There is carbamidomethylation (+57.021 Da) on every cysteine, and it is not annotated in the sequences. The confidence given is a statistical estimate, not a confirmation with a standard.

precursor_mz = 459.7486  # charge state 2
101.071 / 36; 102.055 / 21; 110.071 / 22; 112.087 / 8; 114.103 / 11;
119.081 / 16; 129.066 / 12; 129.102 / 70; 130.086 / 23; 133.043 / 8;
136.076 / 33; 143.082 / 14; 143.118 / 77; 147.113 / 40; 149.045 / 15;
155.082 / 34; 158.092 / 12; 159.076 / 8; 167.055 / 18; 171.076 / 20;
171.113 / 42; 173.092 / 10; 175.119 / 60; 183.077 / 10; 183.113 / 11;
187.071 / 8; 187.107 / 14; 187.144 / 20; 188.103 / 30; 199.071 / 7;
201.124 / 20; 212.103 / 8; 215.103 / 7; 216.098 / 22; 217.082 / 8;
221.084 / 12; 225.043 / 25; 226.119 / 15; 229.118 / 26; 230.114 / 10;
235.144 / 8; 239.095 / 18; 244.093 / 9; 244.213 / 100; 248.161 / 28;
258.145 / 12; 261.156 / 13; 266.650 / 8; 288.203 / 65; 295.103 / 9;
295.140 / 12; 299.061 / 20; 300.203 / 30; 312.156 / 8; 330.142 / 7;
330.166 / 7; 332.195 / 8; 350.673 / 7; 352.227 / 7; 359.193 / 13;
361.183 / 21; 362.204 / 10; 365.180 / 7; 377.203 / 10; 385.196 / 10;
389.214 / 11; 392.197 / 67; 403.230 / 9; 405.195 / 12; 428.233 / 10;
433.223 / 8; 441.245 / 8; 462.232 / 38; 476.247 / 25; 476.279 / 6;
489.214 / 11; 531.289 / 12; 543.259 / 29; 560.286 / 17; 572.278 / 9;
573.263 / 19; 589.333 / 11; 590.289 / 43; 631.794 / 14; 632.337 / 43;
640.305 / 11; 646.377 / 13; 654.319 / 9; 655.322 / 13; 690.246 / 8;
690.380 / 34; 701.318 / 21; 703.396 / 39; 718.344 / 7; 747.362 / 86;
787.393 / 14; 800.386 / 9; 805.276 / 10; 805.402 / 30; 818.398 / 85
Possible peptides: {"LDTLSGGQK": "fairly confident, 90%"}
Modifications: none
Calculated mass: 917.4818 Da
Matched intensity: 18%
Backbone bonds with an ion: 7 of 8
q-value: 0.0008
From protein: Non-transporter ABC protein, putative (EHI_175440, C4M3B1)
Residues: 627-635
Neutral mass: 917.483 Da
Peak annotations: 147.113 = y1 | 332.195 = y3 | 389.214 = y4 | 476.247 = y5 | 589.333 = y6 | 690.380 = y7 | 805.402 = y8 | 229.118 = b2 | 330.166 = b3 | 129.102 = y1-18 | 130.086 = y1-17 | 258.145 = y2-17 | 230.114 = y5-17^2 | 787.393 = y8-18 | 312.156 = b3-18 | 201.124 = a2 | 101.071 = imm(Q)
Probably mixed in: VADTQDLR [z=2] - 171.113 = b2 | 175.119 = y1 | 288.203 = y2 | 403.230 = y3 | 531.289 = y4 | 632.337 = y5 | 747.362 = y6 | 818.398 = y7

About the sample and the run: The biological source of the sample is Entamoeba histolytica HM-1:IMSS. DSP crosslinking, anti-HA agarose immunoprecipitation, HA-peptide elution; SP3 cleanup, reduction/alkylation, on-bead trypsin digestion; nanoLC C18 reverse-phase, Orbitrap Fusion Lumos DDA with HCD; Mascot/Scaffold search. Sample conditions: strain: HM-1:IMSS; material: trophozoites; genotype: empty vector (pEhEx-HA mock); treatment: DSP crosslinking; medium: BIS medium; extract: anti-HA co-immunoprecipitation eluate. Proteolysis was carried out with trypsin. Data acquired on Orbitrap Fusion Lumos.